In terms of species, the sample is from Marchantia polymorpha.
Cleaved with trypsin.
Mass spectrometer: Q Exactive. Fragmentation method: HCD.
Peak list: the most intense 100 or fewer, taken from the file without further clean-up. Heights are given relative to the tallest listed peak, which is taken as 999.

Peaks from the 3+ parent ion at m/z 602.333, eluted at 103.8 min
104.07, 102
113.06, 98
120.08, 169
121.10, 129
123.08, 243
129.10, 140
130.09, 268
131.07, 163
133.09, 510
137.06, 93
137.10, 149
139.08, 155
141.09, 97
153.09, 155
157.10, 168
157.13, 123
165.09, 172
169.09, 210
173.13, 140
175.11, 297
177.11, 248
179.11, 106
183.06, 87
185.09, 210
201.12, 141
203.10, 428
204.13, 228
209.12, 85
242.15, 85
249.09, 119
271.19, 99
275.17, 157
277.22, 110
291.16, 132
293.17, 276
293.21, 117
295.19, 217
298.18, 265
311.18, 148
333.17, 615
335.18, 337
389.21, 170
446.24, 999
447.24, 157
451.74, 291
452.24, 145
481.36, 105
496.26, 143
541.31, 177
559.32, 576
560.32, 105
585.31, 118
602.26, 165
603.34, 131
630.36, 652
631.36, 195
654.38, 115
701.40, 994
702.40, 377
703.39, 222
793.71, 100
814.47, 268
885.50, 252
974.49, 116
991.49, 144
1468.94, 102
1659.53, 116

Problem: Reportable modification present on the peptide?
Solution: Yes. Mods: oxidation on M9.

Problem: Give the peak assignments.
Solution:
129.10 y_1-H2O
130.09 y_1-NH3
175.11 a_2
185.09 b_2-H2O
203.10 b_2
204.13 y_2
242.15 int(AIG)
249.09 int(TM[Oxidation])
275.17 y_3
298.18 b_3-H2O
389.21 y_5
446.24 y_6
447.24 y_6 isotope
541.31 b_6-H2O
559.32 y_7
560.32 y_7 isotope
630.36 y_8
631.36 y_8 isotope
654.38 b_7-H2O
701.40 y_9
702.40 y_9 isotope
814.47 y_10
885.50 y_11
991.49 b_10

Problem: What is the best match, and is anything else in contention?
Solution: {"TTLTAALTM[Oxidation]ALAAIGGGAGK": "99%"}